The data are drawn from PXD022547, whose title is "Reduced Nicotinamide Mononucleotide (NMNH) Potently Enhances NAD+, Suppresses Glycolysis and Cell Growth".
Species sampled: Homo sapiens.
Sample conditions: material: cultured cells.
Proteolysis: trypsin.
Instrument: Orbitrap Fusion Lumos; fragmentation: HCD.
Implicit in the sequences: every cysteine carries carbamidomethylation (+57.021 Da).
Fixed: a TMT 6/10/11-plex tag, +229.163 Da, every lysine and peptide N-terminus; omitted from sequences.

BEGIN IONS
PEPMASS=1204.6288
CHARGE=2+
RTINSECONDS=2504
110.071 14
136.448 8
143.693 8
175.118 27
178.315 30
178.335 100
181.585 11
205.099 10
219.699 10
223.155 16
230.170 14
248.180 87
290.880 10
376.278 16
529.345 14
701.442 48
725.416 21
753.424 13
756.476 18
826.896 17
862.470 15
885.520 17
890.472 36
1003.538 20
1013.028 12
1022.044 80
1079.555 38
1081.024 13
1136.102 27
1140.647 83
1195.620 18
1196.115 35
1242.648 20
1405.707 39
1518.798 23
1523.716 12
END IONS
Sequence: HIDSAHLYNNEEQVGLAIR
ID confidence: fairly high
Chemical formula: C102[13C]4H167N30[15N]O33; Precursor error: -0.7 ppm
Explained peaks: [(175.118, "y_1"), (529.345, "y_5"), (756.476, "y_7"), (885.520, "y_8"), (1242.648, "y_11"), (1405.707, "y_12"), (1518.798, "y_13"), (753.424, "b_5"), (890.472, "b_6"), (1003.538, "b_7"), (1523.716, "b_11"), (826.896, "b_12++"), (725.416, "a_5"), (862.470, "a_6"), (1195.620, "prec-H2O++"), (1196.115, "prec-NH3++"), (110.071, "imm(H)"), (230.170, "intact tag")]